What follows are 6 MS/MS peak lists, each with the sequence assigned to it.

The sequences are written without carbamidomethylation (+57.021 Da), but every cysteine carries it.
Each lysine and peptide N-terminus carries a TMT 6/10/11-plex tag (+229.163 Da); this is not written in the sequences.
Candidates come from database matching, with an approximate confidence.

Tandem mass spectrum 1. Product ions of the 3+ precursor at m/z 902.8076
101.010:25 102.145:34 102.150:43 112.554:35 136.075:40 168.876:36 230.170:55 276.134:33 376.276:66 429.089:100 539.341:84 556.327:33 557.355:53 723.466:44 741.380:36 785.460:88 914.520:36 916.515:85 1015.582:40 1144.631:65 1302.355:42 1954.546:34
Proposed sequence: VVELDMVEYGSQFQEALYK
ID confidence: high, 90%
Assigned peaks:
785.460 b5+
916.515 b6+
539.341 y2+
376.276 y1+
1144.631 b8+
230.170 cleaved tag
557.355 b3+
723.466 y4+
136.075 Y immonium
1015.582 b7+

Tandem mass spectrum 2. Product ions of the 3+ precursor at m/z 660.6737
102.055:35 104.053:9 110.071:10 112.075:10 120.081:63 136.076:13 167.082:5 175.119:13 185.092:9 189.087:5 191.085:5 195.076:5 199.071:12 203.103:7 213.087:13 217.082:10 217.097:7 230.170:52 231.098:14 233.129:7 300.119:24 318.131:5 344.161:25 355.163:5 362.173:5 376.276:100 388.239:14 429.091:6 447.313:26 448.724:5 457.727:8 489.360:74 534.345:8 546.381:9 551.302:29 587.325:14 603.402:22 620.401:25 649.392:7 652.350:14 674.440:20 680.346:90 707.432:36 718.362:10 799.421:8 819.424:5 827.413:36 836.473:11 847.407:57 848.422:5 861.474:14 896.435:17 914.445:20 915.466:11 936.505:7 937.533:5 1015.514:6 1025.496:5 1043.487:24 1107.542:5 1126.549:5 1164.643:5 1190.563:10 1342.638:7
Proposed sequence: SAYEFSETESMLK
ID confidence: very high, 99%
Assigned peaks:
376.276 y1+
680.346 b4+
489.360 y2+
120.081 F immonium
230.170 cleaved tag
707.432 y4+
827.413 b5+
102.055 E immonium
551.302 b3+
620.401 y3+
1043.487 b7+
300.119 SET-H2O internal
914.445 b6+
896.435 b6-H2O+
388.239 b2+
652.350 a4+
231.098 ET internal
213.087 ET-H2O internal
136.076 Y immonium
199.071 SE-H2O internal
836.473 y5+
217.082 SE internal
104.053 M immonium
799.421 a5+
203.103 ET-CO internal
318.131 SET internal
189.087 SE-CO internal

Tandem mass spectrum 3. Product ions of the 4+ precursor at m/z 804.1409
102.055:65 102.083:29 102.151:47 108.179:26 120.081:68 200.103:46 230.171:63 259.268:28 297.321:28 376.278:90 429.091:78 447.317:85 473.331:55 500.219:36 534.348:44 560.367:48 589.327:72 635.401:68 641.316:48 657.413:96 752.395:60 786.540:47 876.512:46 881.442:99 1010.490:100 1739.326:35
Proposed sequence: MVEYEEAQAYADDNSLLFMETSAK
ID confidence: high, 90%
Assigned peaks:
1010.490 b6+
881.442 b5+
376.278 y1+
447.317 y2+
589.327 b3+
120.081 F immonium
635.401 y4+
102.055 E immonium
230.171 cleaved tag
752.395 b4+
534.348 y3+

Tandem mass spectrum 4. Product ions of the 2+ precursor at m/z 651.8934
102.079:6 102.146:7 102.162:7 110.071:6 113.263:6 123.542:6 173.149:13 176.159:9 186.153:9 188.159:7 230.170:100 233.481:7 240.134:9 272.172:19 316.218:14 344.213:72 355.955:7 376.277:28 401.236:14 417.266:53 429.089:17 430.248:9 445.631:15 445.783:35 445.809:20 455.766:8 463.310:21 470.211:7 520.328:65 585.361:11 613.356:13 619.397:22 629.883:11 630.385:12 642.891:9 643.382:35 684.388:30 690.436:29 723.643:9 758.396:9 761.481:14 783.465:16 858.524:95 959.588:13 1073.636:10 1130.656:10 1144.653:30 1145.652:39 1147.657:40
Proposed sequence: NTPAAVGSK
ID confidence: very high, 99%
Assigned peaks:
230.170 cleaved tag
858.524 y7+
344.213 b1+
520.328 y3+
417.266 a2+
643.382 parent-NH3++
684.388 b5+
690.436 y5+
376.277 y1+
619.397 y4+
463.310 y2+
783.465 b6+
761.481 y6+
316.218 a1+
959.588 y8+
613.356 b4+
585.361 a4+
240.134 PAA internal
642.891 parent-H2O++

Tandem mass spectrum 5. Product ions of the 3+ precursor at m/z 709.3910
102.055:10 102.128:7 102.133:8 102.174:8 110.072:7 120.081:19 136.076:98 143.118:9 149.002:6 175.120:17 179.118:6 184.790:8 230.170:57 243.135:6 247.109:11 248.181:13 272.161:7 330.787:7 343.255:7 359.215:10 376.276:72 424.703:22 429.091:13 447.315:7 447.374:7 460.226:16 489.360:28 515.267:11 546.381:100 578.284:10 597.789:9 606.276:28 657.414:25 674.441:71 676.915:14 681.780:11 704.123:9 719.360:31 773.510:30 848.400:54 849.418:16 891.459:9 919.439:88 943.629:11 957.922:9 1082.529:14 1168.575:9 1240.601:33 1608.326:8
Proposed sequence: ESCLEAYTGIVQGLK
ID confidence: very high, 99%
Assigned peaks:
546.381 y3+
136.076 Y immonium
919.439 b6+
376.276 y1+
674.441 y4+
230.170 cleaved tag
848.400 b5+
719.360 b4+
773.510 y5+
606.276 b3+
489.360 y2+
657.414 y4-NH3+
359.215 b1+
102.055 E immonium
578.284 a3+
272.161 TGI internal
243.135 LE internal

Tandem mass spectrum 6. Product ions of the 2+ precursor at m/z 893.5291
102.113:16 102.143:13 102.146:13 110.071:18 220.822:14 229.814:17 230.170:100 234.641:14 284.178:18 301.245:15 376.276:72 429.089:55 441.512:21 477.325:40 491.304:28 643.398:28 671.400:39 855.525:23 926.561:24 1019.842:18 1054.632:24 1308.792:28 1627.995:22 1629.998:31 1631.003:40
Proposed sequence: VNLDALAQQLDK
ID confidence: high, 90%
Assigned peaks:
376.276 y1+
671.400 b4+
491.304 y2+
1054.632 b8+
926.561 b7+
855.525 b6+
301.245 a1+

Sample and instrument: Species: Rattus norvegicus. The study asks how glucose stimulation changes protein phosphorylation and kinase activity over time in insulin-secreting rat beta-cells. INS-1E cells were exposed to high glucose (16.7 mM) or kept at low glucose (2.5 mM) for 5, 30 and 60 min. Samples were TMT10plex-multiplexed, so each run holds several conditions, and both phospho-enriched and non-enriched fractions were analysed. The proteins had been digested by trypsin. Source instrument: LTQ Orbitrap Elite.